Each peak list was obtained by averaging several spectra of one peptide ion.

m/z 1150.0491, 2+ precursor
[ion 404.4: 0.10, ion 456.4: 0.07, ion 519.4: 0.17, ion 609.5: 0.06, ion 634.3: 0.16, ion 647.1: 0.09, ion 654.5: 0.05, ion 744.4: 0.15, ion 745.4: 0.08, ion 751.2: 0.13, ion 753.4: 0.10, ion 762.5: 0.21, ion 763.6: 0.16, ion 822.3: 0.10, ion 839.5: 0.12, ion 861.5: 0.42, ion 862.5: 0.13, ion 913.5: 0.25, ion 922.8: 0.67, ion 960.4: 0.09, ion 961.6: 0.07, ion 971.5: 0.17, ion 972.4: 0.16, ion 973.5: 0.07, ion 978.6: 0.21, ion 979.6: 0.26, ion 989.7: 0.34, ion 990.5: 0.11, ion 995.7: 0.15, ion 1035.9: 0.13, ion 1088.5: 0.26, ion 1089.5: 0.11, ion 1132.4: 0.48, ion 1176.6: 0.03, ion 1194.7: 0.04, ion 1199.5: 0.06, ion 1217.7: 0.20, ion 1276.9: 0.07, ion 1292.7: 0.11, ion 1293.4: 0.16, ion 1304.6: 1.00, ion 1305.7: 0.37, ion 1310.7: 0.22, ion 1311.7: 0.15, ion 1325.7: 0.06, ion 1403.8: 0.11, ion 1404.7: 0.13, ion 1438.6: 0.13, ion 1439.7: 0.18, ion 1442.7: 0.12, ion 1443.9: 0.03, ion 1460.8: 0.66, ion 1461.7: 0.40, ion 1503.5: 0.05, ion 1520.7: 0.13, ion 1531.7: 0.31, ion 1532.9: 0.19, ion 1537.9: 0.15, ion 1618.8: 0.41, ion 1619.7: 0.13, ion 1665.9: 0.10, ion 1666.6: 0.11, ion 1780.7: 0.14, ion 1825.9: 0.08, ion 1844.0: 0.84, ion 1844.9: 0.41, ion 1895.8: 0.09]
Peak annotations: 404.4: y4, 519.4: y5, 634.3: y6, 762.5: y7, 861.5: y8, 989.7: y9, 1088.5: y10, 1217.7: y11, 609.5: y11^2, 1304.6: y12, 1403.8: y13, 1460.8: y14, 1531.7: y15, 1618.8: y16, 1844.0: y18, 922.8: y18^2, 979.6: y19^2, 456.4: b4, 839.5: b8, 995.7: b10, 1310.7: b13, 1438.6: b14, 1537.9: b15, 1665.9: b16, 1780.7: b17, 1895.8: b18, 744.4: y7-H2O, 971.5: y9-H2O, 1199.5: y11-H2O, 1442.7: y14-H2O, 1825.9: y18-H2O, 822.3: b8-NH3, 978.6: b10-NH3, 1194.7: b12-NH3, 1292.7: b13-H2O, 1520.7: b15-NH3, 862.5: y8 isotope, 1089.5: y10 isotope, 1305.7: y12 isotope, 1311.7: b13 isotope, 1461.7: y14 isotope, 1619.7: y16 isotope, 1844.9: y18 isotope
Proposed peptides:
1) NNLNPQSAGVSEVQVQDDTGAR - 99%
Molecular formula: C92H151N31O38
Monoisotopic mass: 2298.0836 Da
Matched intensity: 77%
Cleavages seen: 15 of 21
Species: Schizosaccharomyces pombe
Order not fixed by the main ion series: N1-L3, P5-Q6, T19-R22

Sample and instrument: The sample was obtained from Schizosaccharomyces pombe. The technique used to fragment the peptides was CID. MS2 resolution: low (0.5 m/z tolerance).